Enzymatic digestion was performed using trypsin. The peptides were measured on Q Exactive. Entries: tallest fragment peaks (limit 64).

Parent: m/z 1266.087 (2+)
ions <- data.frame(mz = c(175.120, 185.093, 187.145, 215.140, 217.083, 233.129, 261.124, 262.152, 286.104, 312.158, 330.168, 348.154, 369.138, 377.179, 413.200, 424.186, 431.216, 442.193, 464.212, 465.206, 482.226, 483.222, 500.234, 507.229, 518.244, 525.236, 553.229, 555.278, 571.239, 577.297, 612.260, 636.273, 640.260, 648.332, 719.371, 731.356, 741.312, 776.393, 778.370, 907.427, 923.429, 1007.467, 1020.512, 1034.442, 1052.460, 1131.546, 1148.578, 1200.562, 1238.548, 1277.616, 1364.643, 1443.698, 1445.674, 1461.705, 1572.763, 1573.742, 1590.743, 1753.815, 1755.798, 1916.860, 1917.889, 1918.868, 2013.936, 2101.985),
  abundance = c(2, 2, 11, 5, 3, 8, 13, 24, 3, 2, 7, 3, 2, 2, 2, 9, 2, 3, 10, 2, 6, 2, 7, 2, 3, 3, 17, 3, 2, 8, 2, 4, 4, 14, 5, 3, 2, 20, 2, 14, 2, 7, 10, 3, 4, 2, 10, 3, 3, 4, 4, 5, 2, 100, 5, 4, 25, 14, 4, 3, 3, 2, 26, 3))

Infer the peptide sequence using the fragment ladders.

Precursor at m/z 1266.087 and 2+, hence neutral mass 2530.159 Da.

Starting from water plus a proton (19.018), the y series reads from the C-terminus:
y1 175.120: +156.102 = R
y2 262.152: +87.032 = S
y3 377.179: +115.027 = D
y4 464.212: +87.033 = S
y5 577.297: +113.085 = L/I
y6 648.332: +71.035 = A
y7 719.371: +71.039 = A
y8 776.393: +57.022 = G
y9 907.427: +131.034 = M
y10 1020.512: +113.085 = L/I
y11 1148.578: +128.066 = Q
y12 1277.616: +129.038 = E
y13 1364.643: +87.027 = S
y14 1461.705: +97.062 = P
y15 1590.743: +129.038 = E
y16 1753.815: +163.072 = Y
y17 1916.860: +163.045 = Y
Intact peptide (MH+) less the final y ion: 614.31 = an unresolved gap

b series, N-terminal residue first, counted from a proton (1.007):
b2 215.140: +214.133 = a mass that would fit L/I + T
b3 330.168: +115.028 = D
b4 431.216: +101.048 = T
b5 518.244: +87.028 = S
b7 778.370: +260.126 = a mass that would fit L/I + M(+15.99), or P + Y
b? 1755.798: +977.428 = an unresolved gap

Across the two ladders, b 518.244 to the complement of y 1916.860: 97.07 = P

That gives <214.133>DTSPYYEPSEQLMGAALSDSR; these steps do not settle the rest. Any L could be I.

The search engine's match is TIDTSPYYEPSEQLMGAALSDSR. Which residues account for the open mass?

- TI: calculated 214.132, observed 214.133
The whole peptide comes to 2530.153 Da, against 2530.159 measured.

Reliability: almost certain, 99%
Peak annotations: y1 +R 175.120, y2 +S 262.152, y3 +D 377.179, y4 +S 464.212, y5 +L 577.297, y6 +A 648.332, y7 +A 719.371, y8 +G 776.393, y9 +M 907.427, y10 +L 1020.512, y11 +Q 1148.578, y12 +E 1277.616, y13 +S 1364.643, y14 +P 1461.705, y14(2+) 731.356, y15 +E 1590.743, y16 +Y 1753.815, y17 +Y 1916.860, y18 +P 2013.936, y18(2+) 1007.467, b2 +TI 215.140, b3 +D 330.168, b4 +T 431.216, b5 +S 518.244, b7 +PY 778.370, b15 1755.798, y11-NH3 1131.546, y14-H2O 1443.698, y15-NH3 1573.742, b3-H2O 312.158, b4-H2O 413.200, b5-H2O 500.234, b8-H2O 923.429, b9-H2O 1052.460, a2 187.145, int. SP 185.093, int. DT 217.083, int. PY-CO 233.129, int. PY 261.124, int. SPY 348.154, int. PYY 424.186, int. PSEQ 442.193, int. PYYE 553.229, int. PSEQL 555.278